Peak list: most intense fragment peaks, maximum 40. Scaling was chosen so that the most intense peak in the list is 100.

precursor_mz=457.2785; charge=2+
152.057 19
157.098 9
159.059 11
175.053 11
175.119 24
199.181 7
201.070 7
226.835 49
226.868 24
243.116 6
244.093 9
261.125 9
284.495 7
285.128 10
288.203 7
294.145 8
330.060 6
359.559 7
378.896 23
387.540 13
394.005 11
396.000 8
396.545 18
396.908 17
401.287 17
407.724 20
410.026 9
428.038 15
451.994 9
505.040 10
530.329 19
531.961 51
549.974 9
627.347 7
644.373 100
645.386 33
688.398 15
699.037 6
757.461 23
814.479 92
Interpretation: VGINELLR
Estimated confidence: firm
Competing matches: none found
Share of listed intensity explained: 39%
Species: Escherichia coli
Precursor neutral mass: 912.542 Da
Residues whose order the peaks leave open: none
Annotation: b2 157.098, y1 175.119, y2 288.203, y3 401.287, y4 530.329, y5-NH3 627.347, y5 644.373, y6 757.461, y7 814.479

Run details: Sample organism: Escherichia coli. Sample details: material: cells. The digest was prepared with trypsin. Method used for fragmentation: HCD.